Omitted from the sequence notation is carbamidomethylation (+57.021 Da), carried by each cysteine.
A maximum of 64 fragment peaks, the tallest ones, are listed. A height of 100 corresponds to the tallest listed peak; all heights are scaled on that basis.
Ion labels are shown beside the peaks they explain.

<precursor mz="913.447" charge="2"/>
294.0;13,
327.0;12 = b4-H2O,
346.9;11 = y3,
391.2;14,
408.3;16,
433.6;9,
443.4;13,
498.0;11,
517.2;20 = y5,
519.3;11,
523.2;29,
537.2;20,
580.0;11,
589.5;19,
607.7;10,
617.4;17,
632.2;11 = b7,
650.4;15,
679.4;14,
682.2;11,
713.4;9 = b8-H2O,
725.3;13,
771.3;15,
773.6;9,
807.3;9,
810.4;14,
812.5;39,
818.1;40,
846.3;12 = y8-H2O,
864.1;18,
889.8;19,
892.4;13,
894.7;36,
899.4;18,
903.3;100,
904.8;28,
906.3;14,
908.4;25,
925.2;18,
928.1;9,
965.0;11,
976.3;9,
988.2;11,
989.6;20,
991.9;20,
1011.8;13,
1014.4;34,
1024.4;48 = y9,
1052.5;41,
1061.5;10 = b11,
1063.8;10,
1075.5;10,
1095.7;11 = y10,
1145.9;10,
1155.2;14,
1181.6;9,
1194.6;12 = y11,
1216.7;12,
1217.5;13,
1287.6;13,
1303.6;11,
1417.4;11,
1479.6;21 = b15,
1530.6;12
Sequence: ASADTSVVACVFTAVGDR (confidence 0.90)
Modified residues: only the fixed ones | Chemical formula: C76H124N22O28S | Calculated monoisotopic mass: 1824.8676 Da | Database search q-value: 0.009 | Source protein: 6-oxocyclohex-1-ene-1-carbonyl-CoA hydratase (dsmv_3737, S7U671) | Protein positions: 80-97 | Observed mass: 1824.879 Da

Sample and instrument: The sample under study is from Desulfococcus multivorans DSM 2059. Conditions of this sample: strain: 1be1 (DSM 2059); material: cells; extract: whole-cell lysate, tryptic digest (soluble proteins, shotgun). The protease here was trypsin. Tandem mass spectra were obtained on Bruker Daltonics amaZon series. Fragment m/z values are accurate only to about 0.5.